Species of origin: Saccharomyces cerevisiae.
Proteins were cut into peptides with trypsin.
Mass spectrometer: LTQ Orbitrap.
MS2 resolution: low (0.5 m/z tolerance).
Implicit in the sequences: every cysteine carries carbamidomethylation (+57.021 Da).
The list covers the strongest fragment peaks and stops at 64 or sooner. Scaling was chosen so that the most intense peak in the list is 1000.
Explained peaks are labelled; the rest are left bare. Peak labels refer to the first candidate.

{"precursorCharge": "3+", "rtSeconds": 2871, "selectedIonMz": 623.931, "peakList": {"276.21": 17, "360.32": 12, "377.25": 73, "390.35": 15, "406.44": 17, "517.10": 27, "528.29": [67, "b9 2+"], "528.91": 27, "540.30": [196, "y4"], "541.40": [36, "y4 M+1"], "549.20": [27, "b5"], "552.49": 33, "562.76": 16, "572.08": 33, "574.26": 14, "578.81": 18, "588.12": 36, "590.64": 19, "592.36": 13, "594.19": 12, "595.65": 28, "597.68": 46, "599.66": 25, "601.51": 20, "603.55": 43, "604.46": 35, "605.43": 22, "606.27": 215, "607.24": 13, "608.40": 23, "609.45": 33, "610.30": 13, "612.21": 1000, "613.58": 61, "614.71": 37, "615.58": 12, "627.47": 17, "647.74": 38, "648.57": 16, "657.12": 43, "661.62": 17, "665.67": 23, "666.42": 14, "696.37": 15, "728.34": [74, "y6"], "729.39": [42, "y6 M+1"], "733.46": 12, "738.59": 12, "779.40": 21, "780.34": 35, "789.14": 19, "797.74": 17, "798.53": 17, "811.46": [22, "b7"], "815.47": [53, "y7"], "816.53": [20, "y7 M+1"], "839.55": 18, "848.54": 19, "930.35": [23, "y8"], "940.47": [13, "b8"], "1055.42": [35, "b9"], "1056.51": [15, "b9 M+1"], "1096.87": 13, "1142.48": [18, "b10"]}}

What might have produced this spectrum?
FKEGSFDEDSTSYSDR
Chance of being right: 0.99

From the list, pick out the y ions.
y4, y6, y7 and y8.

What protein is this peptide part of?
Transcriptional regulatory protein RXT3 (RXT3, Q07458), residues 95 to 110.

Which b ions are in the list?
b5, b7, b8, b9 and b10.